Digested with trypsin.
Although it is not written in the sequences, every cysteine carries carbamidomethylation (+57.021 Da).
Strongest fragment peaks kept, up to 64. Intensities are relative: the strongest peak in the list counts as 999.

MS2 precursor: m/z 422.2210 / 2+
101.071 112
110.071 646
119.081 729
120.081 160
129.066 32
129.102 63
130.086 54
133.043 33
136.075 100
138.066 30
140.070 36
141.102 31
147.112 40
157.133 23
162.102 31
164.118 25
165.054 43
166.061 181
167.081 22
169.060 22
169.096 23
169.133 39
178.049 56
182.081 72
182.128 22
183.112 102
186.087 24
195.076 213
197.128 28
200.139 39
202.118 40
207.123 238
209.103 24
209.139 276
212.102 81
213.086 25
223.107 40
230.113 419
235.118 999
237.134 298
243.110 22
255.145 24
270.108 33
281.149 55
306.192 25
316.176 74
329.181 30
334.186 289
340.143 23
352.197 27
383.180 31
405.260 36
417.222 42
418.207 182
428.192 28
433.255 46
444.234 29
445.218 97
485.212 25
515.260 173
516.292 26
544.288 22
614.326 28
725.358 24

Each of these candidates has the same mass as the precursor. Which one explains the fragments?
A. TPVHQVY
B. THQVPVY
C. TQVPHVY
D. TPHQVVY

Select C (TQVPHVY). Matched b and y fragment ions: 2 for A, 2 for B, 7 for C and 2 for D.

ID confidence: 98%
Fragment ions: {"immonium Q": 101.07, "immonium H": 110.07, "immonium Y": 136.08, "y1": 182.08, "a2": 202.12, "b2-H2O": 212.10, "b2-NH3": 213.09, "b2": 230.11, "y2": 281.15, "b3": 329.18, "internal-VPH": 334.19, "y3": 418.21, "internal-VPHV": 433.26, "y4": 515.26, "y5": 614.33, "y6-NH3": 725.36}